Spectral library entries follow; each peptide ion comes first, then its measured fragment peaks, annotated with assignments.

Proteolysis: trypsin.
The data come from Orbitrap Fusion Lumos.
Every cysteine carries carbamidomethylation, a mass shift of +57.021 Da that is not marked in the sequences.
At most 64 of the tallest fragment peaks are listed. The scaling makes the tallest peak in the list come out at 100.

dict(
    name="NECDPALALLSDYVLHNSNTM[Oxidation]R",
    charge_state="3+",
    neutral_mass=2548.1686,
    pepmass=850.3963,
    peaks=[(102.054, 24.8, "E immonium"), (133.043, 48.4, "C(cam) immonium"), (136.075, 17.1, "Y immonium"), (141.102, 20.8), (157.060, 26.0), (169.097, 58.3), (171.076, 14.5), (175.118, 16.4, "y1"), (181.060, 18.8), (185.055, 32.7), (185.128, 17.0), (199.071, 31.8), (216.098, 96.5, "a2"), (226.082, 60.9, "b2-H2O"), (244.092, 82.4, "b2"), (276.064, 41.8), (282.181, 68.7, "internal PAL"), (284.124, 33.9, "internal DPA"), (296.087, 17.5), (298.212, 19.1, "internal LAL"), (325.224, 15.0), (353.217, 98.3, "internal PALA"), (387.098, 21.1, "b3-NH3"), (404.120, 40.4, "b3"), (415.090, 29.8), (438.306, 23.5), (444.156, 15.3, "internal CDPA"), (466.302, 50.2, "internal PALAL"), (468.244, 34.5), (519.151, 16.7, "b4"), (560.277, 19.3, "y5-CH4SO"), (581.330, 13.9), (624.273, 14.7, "y5"), (628.277, 25.0), (674.321, 62.4, "y11-H2O^2"), (727.326, 15.3), (738.317, 53.9, "y6"), (741.350, 15.0), (751.872, 16.6), (783.873, 16.2), (811.377, 87.5, "y7-CH4SO"), (875.373, 100.0, "y7"), (875.935, 44.7), (900.481, 15.3), (924.462, 91.2, "y8-CH4SO"), (932.474, 21.5), (932.963, 14.7), (988.463, 66.8, "y8"), (1016.036, 14.9, "y18^2"), (1023.530, 33.9, "y9-CH4SO"), (1186.590, 62.3, "y10-CH4SO"), (1250.592, 31.1, "y10"), (1301.614, 21.1, "y11-CH4SO"), (1365.632, 14.6, "y11"), (1388.653, 92.3, "y12-CH4SO"), (1390.650, 16.0), (1452.645, 66.5, "y12"), (1501.735, 66.1, "y13-CH4SO"), (1565.738, 28.5, "y13"), (1615.822, 17.7), (1679.830, 31.8), (1685.853, 55.1, "y15-CH4SO"), (1967.026, 75.4, "y18-CH4SO"), (2032.025, 96.8)]
)
Confidence: 99%

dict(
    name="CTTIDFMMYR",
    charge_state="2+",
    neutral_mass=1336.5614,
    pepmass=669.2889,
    peaks=[(125.070, 1.2), (127.050, 12.5), (129.102, 2.1), (130.085, 1.4), (133.043, 10.1, "a1"), (136.075, 2.6, "Y immonium"), (147.112, 2.5), (171.076, 3.5), (173.037, 1.5), (173.128, 2.6), (175.118, 3.0, "y1"), (187.144, 2.1), (189.069, 3.6), (190.064, 9.2), (201.032, 1.7), (216.079, 1.8), (218.059, 72.4), (229.118, 2.2), (233.128, 12.0), (234.090, 7.4, "a2"), (244.074, 3.5, "b2-H2O"), (261.123, 12.7), (262.084, 3.9, "b2"), (286.125, 3.4), (303.148, 14.9), (307.143, 17.2), (313.133, 2.5), (314.115, 3.8), (321.155, 2.2, "y2-NH3"), (327.112, 2.5), (328.186, 3.0), (331.143, 57.8), (345.121, 7.9, "b3-H2O"), (360.192, 8.7), (363.129, 1.2, "b3"), (420.226, 14.1), (461.239, 2.3), (469.223, 1.9, "y3"), (471.224, 1.2), (489.234, 22.1), (489.312, 1.7), (491.252, 1.4), (519.295, 11.0), (560.310, 5.9), (588.302, 18.1), (600.260, 5.0, "y4"), (602.319, 1.8), (630.327, 1.4), (648.337, 12.8), (673.392, 4.7), (701.385, 10.8), (747.325, 9.9, "y5"), (747.405, 9.8), (748.422, 2.3), (762.343, 1.3), (861.419, 2.5), (862.354, 22.6, "y6"), (910.471, 14.7), (975.439, 10.1, "y7"), (1007.520, 100.0), (1076.486, 20.3, "y8"), (1120.594, 1.4), (1177.554, 1.8), (1178.541, 1.4)]
)
Confidence: 99%